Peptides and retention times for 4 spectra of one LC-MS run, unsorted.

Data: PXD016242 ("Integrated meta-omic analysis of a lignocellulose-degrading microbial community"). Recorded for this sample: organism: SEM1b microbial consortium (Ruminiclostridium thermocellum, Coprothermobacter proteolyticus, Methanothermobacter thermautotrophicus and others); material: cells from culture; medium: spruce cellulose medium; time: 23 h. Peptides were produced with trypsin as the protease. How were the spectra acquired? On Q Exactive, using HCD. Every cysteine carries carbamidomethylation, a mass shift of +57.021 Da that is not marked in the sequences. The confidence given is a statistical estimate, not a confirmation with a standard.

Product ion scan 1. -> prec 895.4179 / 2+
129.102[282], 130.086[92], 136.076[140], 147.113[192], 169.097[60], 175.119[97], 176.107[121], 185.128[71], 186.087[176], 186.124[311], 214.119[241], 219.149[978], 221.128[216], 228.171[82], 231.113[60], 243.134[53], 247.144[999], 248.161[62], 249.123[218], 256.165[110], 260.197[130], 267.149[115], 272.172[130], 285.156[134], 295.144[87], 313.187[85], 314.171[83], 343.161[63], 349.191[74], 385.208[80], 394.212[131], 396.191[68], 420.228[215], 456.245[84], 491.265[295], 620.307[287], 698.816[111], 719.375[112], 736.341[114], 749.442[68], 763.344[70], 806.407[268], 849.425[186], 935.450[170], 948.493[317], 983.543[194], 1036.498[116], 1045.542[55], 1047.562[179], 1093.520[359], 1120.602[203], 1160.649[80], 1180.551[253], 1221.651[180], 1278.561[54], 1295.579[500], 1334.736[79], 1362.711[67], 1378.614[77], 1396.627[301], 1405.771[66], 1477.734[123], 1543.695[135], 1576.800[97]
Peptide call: VFFTN(+0.98)SGTESVEACIK
ID confidence: 99%
Assigned peaks: y1 = 147.113, y2 = 260.197, y3 = 420.228, y4 = 491.265, y5 = 620.307, y6 = 719.375, y7 = 806.407, y8 = 935.450, y9 = 1036.498, y10 = 1093.520, y11 = 1180.551, y12 = 1295.579, y13 = 1396.627, y13(2+) = 698.816, y14 = 1543.695, b2 = 247.144, b3 = 394.212, y1-H2O = 129.102, y1-NH3 = 130.086, y12-NH3 = 1278.561, y13-H2O = 1378.614, y14-H2O(2+) = 763.344, a2 = 219.149, int FT-CO = 221.128, int FT-H2O = 231.113, int FT = 249.123, int FF-CO = 267.149, int FF = 295.144, int FFT = 396.191
Elution time: 41.1 minutes

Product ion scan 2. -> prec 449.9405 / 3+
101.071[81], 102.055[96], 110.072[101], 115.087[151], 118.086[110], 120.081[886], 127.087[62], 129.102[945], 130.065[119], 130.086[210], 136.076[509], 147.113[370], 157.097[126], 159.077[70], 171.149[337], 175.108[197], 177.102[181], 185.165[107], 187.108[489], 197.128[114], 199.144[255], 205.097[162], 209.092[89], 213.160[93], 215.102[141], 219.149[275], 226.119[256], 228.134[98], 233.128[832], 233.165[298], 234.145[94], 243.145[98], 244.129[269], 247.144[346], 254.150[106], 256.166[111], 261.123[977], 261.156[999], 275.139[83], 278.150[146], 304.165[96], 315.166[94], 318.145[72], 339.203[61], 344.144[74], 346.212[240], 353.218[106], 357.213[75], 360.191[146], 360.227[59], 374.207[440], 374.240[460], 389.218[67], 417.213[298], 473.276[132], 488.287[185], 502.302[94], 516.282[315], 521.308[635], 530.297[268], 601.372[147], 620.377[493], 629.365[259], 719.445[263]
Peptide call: VGVPYIVVFLNK
ID confidence: 99%
Assigned peaks: y1 = 147.113, y2 = 261.156, y3 = 374.240, y4 = 521.308, y5 = 620.377, y6 = 719.445, y6(2+) = 360.227, b2 = 157.097, b3 = 256.166, b4 = 353.218, b5 = 516.282, b6 = 629.365, y1-NH3 = 130.086, y2-H2O = 243.145, y2-NH3 = 244.129, y3-NH3 = 357.213, a2 = 129.102, a5 = 488.287, a6 = 601.372, int VV-CO = 171.149, int IV-CO = 185.165, int VP = 197.128, int VV = 199.144, int IV = 213.160, int VF-CO = 219.149, int LN = 228.134, int PY-CO = 233.128, int VF = 247.144, int GVP = 254.150, int PY = 261.123, int VVF = 346.212, int VPY = 360.191, int PYI = 374.207, int GVPY = 417.213, int VPYI = 473.276, imm. F = 120.081, imm. Y = 136.076
Elution time: 57.5 minutes

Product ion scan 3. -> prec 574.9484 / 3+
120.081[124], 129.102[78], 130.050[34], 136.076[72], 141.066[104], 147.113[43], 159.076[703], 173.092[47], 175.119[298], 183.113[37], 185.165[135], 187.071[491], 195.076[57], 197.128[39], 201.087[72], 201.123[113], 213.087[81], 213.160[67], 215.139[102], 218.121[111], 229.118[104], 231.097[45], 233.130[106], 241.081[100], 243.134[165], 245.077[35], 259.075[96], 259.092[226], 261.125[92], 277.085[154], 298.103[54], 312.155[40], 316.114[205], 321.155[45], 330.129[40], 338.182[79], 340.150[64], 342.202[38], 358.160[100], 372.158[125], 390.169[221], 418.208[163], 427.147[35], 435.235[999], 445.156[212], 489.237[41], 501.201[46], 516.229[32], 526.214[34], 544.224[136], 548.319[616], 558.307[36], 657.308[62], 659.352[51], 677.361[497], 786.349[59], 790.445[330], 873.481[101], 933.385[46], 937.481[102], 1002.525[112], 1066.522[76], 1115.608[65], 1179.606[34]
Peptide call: DAEEVLQ(+0.98)M(+15.99)LEIPYR
ID confidence: 99%
Assigned peaks: y1 = 175.119, y2 = 338.182, y3 = 435.235, y3(2+) = 218.121, y4 = 548.319, y5 = 677.361, y6 = 790.445, y7 = 937.481, y8 = 1066.522, y9 = 1179.606, b2 = 187.071, b3 = 316.114, b4 = 445.156, b5 = 544.224, b6 = 657.308, b7 = 786.349, b8 = 933.385, y2-NH3 = 321.155, y3-NH3 = 418.208, y5-H2O = 659.352, y7-CH4SO = 873.481, y8-CH4SO = 1002.525, y9-CH4SO = 1115.608, b3-H2O = 298.103, b4-H2O = 427.147, b5-H2O = 526.214, a2 = 159.076, a5 = 516.229, int AE-CO = 173.092, int VL-CO = 185.165, int AE = 201.087, int EV-CO = 201.123, int VL = 213.160, int LQ(+0.98)-CO = 215.139, int EV = 229.118, int EE-CO = 231.097, int M(+15.99)L-CO = 233.130, int EE-H2O = 241.081, int LQ(+0.98) = 243.134, int EE = 259.092, int M(+15.99)L = 261.125, int Q(+0.98)M(+15.99) = 277.085, int AEE = 330.129, int EEV-H2O = 340.150, int EVL = 342.202, int EEV = 358.160, int LQ(+0.98)M(+15.99) = 390.169, int VLQ(+0.98)M(+15.99) = 489.237, imm. Y = 136.076
Elution time: 60.1 minutes

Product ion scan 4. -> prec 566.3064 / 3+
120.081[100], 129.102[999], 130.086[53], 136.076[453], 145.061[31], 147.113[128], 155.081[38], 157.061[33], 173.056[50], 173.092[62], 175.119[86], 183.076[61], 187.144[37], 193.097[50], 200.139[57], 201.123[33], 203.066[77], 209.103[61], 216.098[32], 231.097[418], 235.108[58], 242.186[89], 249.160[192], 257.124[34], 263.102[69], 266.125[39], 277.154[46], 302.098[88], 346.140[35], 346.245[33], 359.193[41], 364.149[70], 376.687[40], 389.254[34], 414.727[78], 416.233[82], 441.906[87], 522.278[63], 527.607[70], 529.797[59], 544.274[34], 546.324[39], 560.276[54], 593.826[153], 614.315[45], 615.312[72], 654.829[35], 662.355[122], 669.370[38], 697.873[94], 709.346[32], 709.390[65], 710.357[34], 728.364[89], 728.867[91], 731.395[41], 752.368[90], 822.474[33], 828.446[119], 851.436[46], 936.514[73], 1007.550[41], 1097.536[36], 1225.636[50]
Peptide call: LKFDTLQVHAGQKPD
ID confidence: 99%
Assigned peaks: y2 = 231.097, y3 = 359.193, y5 = 544.274, y6 = 615.312, y7 = 752.368, y7(2+) = 376.687, y8 = 851.436, y12(2+) = 654.829, y13(2+) = 728.364, b2 = 242.186, b3 = 389.254, int AGQ = 257.124, int HAG = 266.125, int FDT-H2O = 346.140, int FDT = 364.149, imm. F = 120.081, y13(2+) M+1 = 728.867
Elution time: 23.3 minutes